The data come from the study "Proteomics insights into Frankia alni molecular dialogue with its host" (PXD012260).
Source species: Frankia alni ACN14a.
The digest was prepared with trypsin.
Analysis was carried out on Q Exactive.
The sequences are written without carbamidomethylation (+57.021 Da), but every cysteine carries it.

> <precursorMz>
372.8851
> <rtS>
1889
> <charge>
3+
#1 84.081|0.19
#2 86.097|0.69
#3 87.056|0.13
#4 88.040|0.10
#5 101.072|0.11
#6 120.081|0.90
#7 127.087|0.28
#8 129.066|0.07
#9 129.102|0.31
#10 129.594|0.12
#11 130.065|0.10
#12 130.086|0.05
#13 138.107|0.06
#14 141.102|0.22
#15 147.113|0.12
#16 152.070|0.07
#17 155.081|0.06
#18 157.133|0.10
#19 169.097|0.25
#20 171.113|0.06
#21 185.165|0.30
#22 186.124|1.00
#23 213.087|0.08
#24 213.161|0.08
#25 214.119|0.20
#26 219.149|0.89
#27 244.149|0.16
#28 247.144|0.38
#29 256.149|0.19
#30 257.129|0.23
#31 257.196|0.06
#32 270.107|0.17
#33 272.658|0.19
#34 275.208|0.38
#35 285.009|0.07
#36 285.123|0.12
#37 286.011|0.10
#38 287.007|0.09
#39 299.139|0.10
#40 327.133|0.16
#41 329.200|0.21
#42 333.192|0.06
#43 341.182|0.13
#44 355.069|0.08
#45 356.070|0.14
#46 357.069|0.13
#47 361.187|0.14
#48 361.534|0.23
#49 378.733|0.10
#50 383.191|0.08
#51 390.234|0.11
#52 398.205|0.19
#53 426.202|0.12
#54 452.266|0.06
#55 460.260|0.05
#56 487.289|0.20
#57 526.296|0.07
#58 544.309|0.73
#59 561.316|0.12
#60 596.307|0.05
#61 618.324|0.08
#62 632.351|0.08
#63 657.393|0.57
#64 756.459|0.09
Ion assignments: 84.081 imm(K-NH3), 86.097 imm(L/I), 87.056 a1, 88.040 imm(D), 120.081 imm(F), 127.087 int. GP-CO, 129.102 y1-H2O, 129.594 y2-NH3++, 130.086 y1-NH3, 138.107 y2++, 147.113 y1, 155.081 int. GP, 171.113 int. IG, 185.165 int. VI-CO, 186.124 a2, 213.087 int. PD, 213.161 int. VI, 214.119 b2, 219.149 int. VF-CO, 244.149 y4++, 247.144 int. VF, 257.196 y2-H2O, 270.107 int. GPD, 272.658 y5++, 275.208 y2, 329.200 y6++, 333.192 a3, 341.182 int. PDK, 361.187 b3, 378.733 y7++, 383.191 int. IGPD, 390.234 y3, 398.205 int. GPDK, 452.266 y8++, 460.260 b4, 487.289 y4, 526.296 y5-H2O, 544.309 y5, 657.393 y6, 756.459 y7
Matches:
1) NVFVIGPDKK (99%)
Modifications: none | Elemental formula: C52H85N13O14 | Calculated mass: 1115.6339 Da | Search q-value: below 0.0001 | Protein match: Anti-oxydant protein, AhpC/TSA family (FRAAL0302, Q0RTW8) | Position in protein: 132-141 | Observed mass: 1115.633 Da